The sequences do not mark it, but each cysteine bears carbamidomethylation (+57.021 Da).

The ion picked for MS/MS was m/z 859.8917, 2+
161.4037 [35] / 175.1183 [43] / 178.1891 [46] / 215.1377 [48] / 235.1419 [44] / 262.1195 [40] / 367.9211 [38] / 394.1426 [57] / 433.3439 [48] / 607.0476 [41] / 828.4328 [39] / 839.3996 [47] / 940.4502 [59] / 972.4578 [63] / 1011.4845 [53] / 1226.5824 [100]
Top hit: MFDVTNATTFSNSQR, 90%
PTMs: none | Molecular formula: C72H111N21O26S | Intensity explained: 45% | Bonds covered: 6 of 14 | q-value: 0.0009 | From protein: Ras-related protein Rab-7L1 (RAB29, O14966) | Neutral mass: 1717.769 Da | Stretches of unproven order: M1-D3, T5-N6, T9-Q14
Assignments:
mz,ion
1226.5824,y11
940.4502,y8
394.1426,b3
1011.4845,y9
839.3996,y7
175.1183,y1

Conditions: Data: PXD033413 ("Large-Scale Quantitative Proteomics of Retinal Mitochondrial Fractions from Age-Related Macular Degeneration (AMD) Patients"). The sample was prepared from Homo sapiens. Sample conditions: material: retinal pigment epithelium, organelle-enriched fraction; clinical group: no AMD (Minnesota Grading System stage 1). Enzyme used for proteolysis: trypsin. For these measurements the instrument was Orbitrap Fusion Lumos.